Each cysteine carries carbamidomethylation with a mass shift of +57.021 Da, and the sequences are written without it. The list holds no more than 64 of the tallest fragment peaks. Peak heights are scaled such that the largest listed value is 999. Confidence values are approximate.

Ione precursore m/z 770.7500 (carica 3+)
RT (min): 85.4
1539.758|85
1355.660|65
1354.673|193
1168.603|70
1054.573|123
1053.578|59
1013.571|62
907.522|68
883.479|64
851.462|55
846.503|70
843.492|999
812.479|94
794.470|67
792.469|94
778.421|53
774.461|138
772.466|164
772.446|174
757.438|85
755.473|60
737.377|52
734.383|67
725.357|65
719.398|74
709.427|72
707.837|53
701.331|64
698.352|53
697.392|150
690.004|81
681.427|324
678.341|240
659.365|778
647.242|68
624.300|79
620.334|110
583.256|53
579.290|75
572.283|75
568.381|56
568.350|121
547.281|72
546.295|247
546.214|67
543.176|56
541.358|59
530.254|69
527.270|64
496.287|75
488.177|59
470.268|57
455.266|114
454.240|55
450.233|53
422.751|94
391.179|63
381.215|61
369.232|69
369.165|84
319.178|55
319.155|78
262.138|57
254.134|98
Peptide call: LGIGQVIEGWDEGIALLQVGDK (very high, 99%)
Monoisotopic mass: 2309.2267 Da | Mass error: +0.6 ppm | Bond coverage: 11 of 21 | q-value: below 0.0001 | Precursor neutral mass: 2309.228 Da | Residues whose order the peaks leave open: L1-V6, E8-W10, E12-G13, Q18-V19, D21-K22
Identified fragments: 262.14: y2, 319.16: y3, 488.18: internal EGWD, 546.30: y5, 568.35: b6, 620.33: y12-H2O^2+, 659.37: y6, 681.43: b7, 772.47: y7, 792.47: b8-H2O, 843.49: y8, 1053.58: b10, 1168.60: b11, 1354.67: b13

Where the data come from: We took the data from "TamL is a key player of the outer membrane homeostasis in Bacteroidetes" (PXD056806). Organism(s): Flavobacterium johnsoniae. Experimental condition: medium: CYE medium. The protein sample was treated with trypsin for digestion. Tandem mass spectra were obtained on timsTOF Pro.